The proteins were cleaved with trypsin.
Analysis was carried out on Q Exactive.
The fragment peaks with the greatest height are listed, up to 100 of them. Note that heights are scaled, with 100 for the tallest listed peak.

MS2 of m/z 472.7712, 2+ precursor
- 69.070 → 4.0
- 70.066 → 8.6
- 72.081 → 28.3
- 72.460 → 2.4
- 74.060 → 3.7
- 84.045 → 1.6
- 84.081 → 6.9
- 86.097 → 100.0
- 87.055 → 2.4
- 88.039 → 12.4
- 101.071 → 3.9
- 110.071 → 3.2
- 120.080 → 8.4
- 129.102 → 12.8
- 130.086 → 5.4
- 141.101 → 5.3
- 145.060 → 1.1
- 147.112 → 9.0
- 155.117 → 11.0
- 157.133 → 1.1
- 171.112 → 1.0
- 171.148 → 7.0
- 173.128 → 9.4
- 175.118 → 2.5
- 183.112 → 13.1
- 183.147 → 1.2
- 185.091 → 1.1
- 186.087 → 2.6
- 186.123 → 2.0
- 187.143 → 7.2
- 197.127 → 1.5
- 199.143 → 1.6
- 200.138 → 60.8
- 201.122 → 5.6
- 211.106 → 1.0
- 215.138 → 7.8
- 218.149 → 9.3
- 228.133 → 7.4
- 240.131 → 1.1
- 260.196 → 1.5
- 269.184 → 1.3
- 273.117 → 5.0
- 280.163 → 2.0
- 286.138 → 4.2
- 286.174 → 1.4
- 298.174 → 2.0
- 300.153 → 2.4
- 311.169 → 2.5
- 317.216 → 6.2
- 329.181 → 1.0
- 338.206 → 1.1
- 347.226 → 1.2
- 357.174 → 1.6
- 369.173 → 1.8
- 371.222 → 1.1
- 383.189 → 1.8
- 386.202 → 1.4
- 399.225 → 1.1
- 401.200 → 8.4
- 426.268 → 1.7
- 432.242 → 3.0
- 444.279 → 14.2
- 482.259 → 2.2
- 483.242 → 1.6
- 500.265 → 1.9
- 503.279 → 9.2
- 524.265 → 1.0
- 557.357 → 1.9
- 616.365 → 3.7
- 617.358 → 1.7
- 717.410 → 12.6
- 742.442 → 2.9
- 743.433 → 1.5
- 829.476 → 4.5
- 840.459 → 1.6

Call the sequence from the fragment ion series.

Converting the precursor at m/z 472.7712 (2+) to neutral mass gives 943.528 Da.

y ladder from the C-terminus, baseline water + proton = 19.018:
y1 147.112: +128.094 = K
y2 218.149: +71.037 = A
y3 317.216: +99.067 = V
y4 432.242: +115.026 = D
y5 503.279: +71.037 = A
y6 616.365: +113.086 = L/I
y7 717.410: +101.045 = T
Last y ion to whole peptide (MH+): 227.13 = maybe A + R, or L/I + N, or Q + V; order not shown

The b series goes from the N-terminus, and its starting value is a proton (1.007):
b2 228.133: +227.126 = maybe A + R, or L/I + N, or Q + V; order not shown
b3 329.181: +101.048 = T

The steps fix [227.126]TLADVAK, where a mass stands for residues that they leave open. Any L could be I.

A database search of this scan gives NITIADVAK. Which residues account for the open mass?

The gap of 227.126 is NI, calculated 227.127.
Its calculated mass is 943.534 Da, and the precursor gives 943.528.

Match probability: 99%
Peaks accounted for: imm(V) at 72.081, imm(T) at 74.060, imm(K-NH3) at 84.081, imm(L/I) at 86.097, a1 at 87.055, imm(D) at 88.039, y1-H2O at 129.102, y1-NH3 at 130.086, y1 at 147.112, internal VA at 171.112, internal IT-CO at 187.143, internal IT-H2O at 197.127, a2 at 200.138, y2-NH3 at 201.122, b2-NH3 at 211.106, internal IT at 215.138, y2 at 218.149, b2 at 228.133, internal ADV at 286.138, internal TIA at 286.174, internal IAD at 300.153, b3-H2O at 311.169, y3 at 317.216, b3 at 329.181, internal ADVA at 357.174, internal IADV at 399.225, internal TIAD at 401.200, y4 at 432.242, y5 at 503.279, y6 at 616.365, y7 at 717.410
Likely co-fragmented peptide: ISGQLPSLK (2+), giving y2 at 260.196, y3 at 347.226, b4 at 386.202, y4 at 444.279, y7 at 742.442, y8 at 829.476